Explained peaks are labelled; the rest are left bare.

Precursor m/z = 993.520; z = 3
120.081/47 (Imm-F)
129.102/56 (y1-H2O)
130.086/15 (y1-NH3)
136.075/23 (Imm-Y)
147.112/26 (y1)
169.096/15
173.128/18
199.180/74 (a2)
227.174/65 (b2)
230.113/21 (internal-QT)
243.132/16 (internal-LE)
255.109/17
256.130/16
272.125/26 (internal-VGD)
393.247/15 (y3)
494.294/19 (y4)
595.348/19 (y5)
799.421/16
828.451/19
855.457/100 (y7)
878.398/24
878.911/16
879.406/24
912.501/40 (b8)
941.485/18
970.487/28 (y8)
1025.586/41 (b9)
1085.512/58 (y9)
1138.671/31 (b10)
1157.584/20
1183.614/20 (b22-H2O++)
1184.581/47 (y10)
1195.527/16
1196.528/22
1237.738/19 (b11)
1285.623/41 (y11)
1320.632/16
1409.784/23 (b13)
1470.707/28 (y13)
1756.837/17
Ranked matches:
1) IILEEGKEILVGDVGQTVDDPYTTFVK (prob. 99%)
Modifications: none | Theoretical neutral mass: 2977.5536 Da | Explained intensity: 77% | Protein: Cofilin-1 (Cfl1, P18760) | Location: 47-73 | Residues whose order the peaks leave open: L3-E8, G12-D13, G15-Q16, P21-Y22, F25-V26

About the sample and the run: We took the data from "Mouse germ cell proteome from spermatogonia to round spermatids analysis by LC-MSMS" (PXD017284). Source organism: Mus musculus. The peptides result from digestion with trypsin. Acquired on Q Exactive HF with HCD.